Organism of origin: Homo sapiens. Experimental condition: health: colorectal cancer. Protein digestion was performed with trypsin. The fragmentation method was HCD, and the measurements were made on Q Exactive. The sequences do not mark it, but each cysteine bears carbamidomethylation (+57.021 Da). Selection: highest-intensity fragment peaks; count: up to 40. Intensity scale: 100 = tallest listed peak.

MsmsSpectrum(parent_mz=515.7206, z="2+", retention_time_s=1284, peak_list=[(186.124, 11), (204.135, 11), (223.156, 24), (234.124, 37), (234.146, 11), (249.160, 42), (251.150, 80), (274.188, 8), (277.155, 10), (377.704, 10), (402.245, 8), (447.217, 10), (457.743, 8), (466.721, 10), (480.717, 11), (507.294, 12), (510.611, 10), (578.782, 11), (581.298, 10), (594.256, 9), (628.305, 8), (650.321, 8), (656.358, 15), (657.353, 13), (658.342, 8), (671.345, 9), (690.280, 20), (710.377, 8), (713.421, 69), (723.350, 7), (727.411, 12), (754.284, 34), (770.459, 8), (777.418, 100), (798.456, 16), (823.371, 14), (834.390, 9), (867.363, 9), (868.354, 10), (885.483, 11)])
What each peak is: 204.14 = y2 | 447.22 = y5 | 594.26 = y6 | 754.28 = y7 | 867.36 = y8 | 277.16 = b2 | 186.12 = y2-H2O | 249.16 = a2
Proposed peptide: YLCM[Oxidation]GADGK, probability 99%
Modifications: oxidation on M4
Elemental formula: C42H67N11O15S2
Theoretical neutral mass: 1029.4260 Da
Intensity explained: 19%
Cleavages seen: 5 of 8
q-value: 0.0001
Protein: Fibroblast growth factor 19 (FGF19, O95750)
Protein's organism: Homo sapiens
Residues the ladder does not order: G5-D7, G8-K9